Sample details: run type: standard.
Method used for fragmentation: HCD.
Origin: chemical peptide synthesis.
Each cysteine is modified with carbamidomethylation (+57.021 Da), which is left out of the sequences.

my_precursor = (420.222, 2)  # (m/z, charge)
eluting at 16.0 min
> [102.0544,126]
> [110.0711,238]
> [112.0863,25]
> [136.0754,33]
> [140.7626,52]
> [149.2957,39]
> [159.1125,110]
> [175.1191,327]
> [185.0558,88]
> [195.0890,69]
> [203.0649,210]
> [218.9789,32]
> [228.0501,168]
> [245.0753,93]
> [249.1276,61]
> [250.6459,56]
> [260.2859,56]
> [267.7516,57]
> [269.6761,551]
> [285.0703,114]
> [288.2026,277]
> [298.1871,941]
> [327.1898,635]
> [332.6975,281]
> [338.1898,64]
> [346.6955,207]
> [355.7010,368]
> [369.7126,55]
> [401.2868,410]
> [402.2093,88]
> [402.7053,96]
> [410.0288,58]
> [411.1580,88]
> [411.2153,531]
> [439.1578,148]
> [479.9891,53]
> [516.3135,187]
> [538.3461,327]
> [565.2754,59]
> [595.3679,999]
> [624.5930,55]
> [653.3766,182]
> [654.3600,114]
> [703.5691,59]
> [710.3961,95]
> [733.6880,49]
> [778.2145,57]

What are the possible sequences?
- EDGHILR - 99%

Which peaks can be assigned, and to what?
175.1191: y1
288.2026: y2
401.2868: y3
538.3461: y4
269.6761: y4(2+)
595.3679: y5
298.1871: y5(2+)
710.3961: y6
355.7010: y6(2+)
245.0753: b2
439.1578: b4
346.6955: y6-18(2+)
102.0544: a1
411.2153: prec-18(2+)
195.0890: int(GH)
110.0711: immonium H
112.0863: immonium R-17

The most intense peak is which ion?
m/z 595.3679 is identified as y5, representing the last 5 residues (GHILR), charge 1+.